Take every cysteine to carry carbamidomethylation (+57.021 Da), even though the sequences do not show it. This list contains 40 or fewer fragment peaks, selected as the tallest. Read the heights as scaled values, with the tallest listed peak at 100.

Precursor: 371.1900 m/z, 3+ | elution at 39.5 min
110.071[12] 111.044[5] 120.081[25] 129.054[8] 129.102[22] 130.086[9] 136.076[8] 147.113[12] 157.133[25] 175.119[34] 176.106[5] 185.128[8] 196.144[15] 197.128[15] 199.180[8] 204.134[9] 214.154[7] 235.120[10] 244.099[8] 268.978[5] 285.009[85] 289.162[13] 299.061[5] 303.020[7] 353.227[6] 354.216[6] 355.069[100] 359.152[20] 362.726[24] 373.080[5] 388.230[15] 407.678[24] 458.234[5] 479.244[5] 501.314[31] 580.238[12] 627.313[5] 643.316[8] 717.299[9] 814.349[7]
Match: ALIPHCSEGK
Estimated confidence: 99%
Modified residues: only the fixed ones | Formula: C47H78N14O15S | Calculated monoisotopic mass: 1110.5492 Da | Error: -0.9 ppm | Intensity explained: 26% | Bond coverage: 6 of 9 | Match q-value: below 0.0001 | Taxon: Mus musculus | Order not fixed by the main ion series: A1-L2, C6-E8
Assigned peaks:
| m/z | ion |
|---|---|
| 110.071 | imm. H |
| 129.102 | y1-H2O |
| 130.086 | y1-NH3 |
| 147.113 | y1 |
| 157.133 | a2 |
| 185.128 | b2 |
| 204.134 | y2 |
| 359.152 | y6 2+ |
| 407.678 | y7 2+ |
| 580.238 | y5 |
| 717.299 | y6 |
| 814.349 | y7 |

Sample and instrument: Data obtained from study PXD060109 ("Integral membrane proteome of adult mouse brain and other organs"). The material is from Mus musculus. Membrane preparations extracted with 100 mM Na2CO3 pH 11, pellets solubilized in ComplexioLyte91, short SDS-PAGE, in-gel tryptic digestion; nanoLC C18 reversed-phase, LTQ Orbitrap XL (also Q Exactive HF-X), label-free quantification. Sample details: genotype: wild type; material: spleen; extract: integral membrane fraction (carbonate-extracted); time: adult. Enzymatic digestion was performed using trypsin.